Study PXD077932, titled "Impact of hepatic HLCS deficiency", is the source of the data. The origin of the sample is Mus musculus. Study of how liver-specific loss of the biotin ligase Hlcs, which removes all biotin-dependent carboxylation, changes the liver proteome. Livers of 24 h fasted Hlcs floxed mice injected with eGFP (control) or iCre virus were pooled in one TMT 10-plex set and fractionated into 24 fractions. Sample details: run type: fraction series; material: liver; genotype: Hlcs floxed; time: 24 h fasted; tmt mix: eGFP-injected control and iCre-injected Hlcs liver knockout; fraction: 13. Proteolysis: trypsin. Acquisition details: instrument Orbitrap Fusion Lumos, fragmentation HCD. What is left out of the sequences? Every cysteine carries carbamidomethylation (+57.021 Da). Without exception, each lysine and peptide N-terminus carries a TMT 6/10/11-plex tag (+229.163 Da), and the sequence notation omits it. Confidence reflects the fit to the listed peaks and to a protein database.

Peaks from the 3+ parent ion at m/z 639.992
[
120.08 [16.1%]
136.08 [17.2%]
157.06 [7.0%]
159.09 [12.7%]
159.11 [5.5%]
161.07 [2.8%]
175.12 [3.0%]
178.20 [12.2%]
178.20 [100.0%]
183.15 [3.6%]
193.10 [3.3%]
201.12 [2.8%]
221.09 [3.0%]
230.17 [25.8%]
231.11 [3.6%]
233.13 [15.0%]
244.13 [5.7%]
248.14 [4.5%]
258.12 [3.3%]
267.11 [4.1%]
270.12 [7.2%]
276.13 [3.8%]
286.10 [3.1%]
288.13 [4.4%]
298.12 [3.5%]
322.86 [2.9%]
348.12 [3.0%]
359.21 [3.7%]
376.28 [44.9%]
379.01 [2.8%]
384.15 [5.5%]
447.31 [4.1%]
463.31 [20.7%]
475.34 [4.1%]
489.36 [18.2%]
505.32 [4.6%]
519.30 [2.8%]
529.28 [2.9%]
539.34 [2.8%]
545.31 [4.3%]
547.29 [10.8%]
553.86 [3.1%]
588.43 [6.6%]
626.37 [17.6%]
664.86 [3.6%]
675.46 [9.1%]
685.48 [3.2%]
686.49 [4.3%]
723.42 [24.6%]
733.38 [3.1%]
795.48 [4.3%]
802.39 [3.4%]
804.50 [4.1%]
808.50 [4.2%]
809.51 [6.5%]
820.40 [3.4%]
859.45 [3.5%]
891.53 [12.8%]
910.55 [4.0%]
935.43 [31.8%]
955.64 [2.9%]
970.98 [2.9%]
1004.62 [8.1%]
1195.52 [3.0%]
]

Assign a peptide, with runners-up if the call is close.
1. ESTWSDPYPYSK, 99%

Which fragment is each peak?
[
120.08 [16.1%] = n/a
136.08 [17.2%] = immonium Y
157.06 [7.0%] = n/a
159.09 [12.7%] = immonium W
159.11 [5.5%] = n/a
161.07 [2.8%] = n/a
175.12 [3.0%] = n/a
178.20 [12.2%] = n/a
178.20 [100.0%] = n/a
183.15 [3.6%] = n/a
193.10 [3.3%] = n/a
201.12 [2.8%] = n/a
221.09 [3.0%] = n/a
230.17 [25.8%] = cleaved tag
231.11 [3.6%] = n/a
233.13 [15.0%] = n/a
244.13 [5.7%] = n/a
248.14 [4.5%] = n/a
258.12 [3.3%] = n/a
267.11 [4.1%] = n/a
270.12 [7.2%] = n/a
276.13 [3.8%] = n/a
286.10 [3.1%] = n/a
288.13 [4.4%] = n/a
298.12 [3.5%] = n/a
322.86 [2.9%] = n/a
348.12 [3.0%] = n/a
359.21 [3.7%] = b1
376.28 [44.9%] = y1
379.01 [2.8%] = n/a
384.15 [5.5%] = n/a
447.31 [4.1%] = n/a
463.31 [20.7%] = y2
475.34 [4.1%] = n/a
489.36 [18.2%] = n/a
505.32 [4.6%] = n/a
519.30 [2.8%] = a3
529.28 [2.9%] = b3-H2O
539.34 [2.8%] = n/a
545.31 [4.3%] = n/a
547.29 [10.8%] = b3
553.86 [3.1%] = n/a
588.43 [6.6%] = n/a
626.37 [17.6%] = y3
664.86 [3.6%] = n/a
675.46 [9.1%] = n/a
685.48 [3.2%] = n/a
686.49 [4.3%] = n/a
723.42 [24.6%] = y4
733.38 [3.1%] = b4
795.48 [4.3%] = n/a
802.39 [3.4%] = b5-H2O
804.50 [4.1%] = n/a
808.50 [4.2%] = n/a
809.51 [6.5%] = n/a
820.40 [3.4%] = b5
859.45 [3.5%] = n/a
891.53 [12.8%] = n/a
910.55 [4.0%] = n/a
935.43 [31.8%] = b6
955.64 [2.9%] = n/a
970.98 [2.9%] = n/a
1004.62 [8.1%] = n/a
1195.52 [3.0%] = n/a
]